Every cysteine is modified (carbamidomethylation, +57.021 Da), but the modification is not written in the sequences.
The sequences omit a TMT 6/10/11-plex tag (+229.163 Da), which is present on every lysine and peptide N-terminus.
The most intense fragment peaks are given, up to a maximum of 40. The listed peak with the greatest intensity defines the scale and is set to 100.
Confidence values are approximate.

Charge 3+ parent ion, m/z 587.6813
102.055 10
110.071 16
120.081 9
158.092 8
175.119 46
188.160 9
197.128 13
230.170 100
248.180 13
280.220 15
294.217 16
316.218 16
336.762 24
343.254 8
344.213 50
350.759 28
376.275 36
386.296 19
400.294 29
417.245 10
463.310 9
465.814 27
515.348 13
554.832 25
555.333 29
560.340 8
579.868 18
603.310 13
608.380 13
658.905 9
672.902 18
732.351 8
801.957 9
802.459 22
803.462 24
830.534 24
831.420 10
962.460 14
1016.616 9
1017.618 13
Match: KLVMVEGELER (confident, 99%)
Formula: C72[13C]8H139N17[15N]2O22S
Calculated monoisotopic mass: 1760.0272 Da
Mass error: -2.9 ppm
Intensity explained: 48%
Cleavages seen: 9 of 10
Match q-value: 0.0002
Protein match: Uncharacterized protein (LOC100708478, A0A669C855)
Protein positions: 133-143
Matched peaks:
y1+: 175.119
y3+: 417.245
y5+: 603.310
y6+: 732.351
y7+: 831.420
y8+: 962.460
b1++: 294.217
b2++: 350.759
b3++: 400.294
b4++: 465.814
b5++: 515.348
b6++: 579.868
b7++: 608.380
b8++: 672.902
y1-NH3+: 158.092
immonium E: 102.055
intact tag: 230.170

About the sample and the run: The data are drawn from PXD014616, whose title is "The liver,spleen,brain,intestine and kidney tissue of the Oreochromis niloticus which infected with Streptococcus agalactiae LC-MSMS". The sample was obtained from Oreochromis niloticus niloticus. Conditions of this sample: fraction: 10. The sample was digested using trypsin. Data were collected with HCD fragmentation on Q Exactive.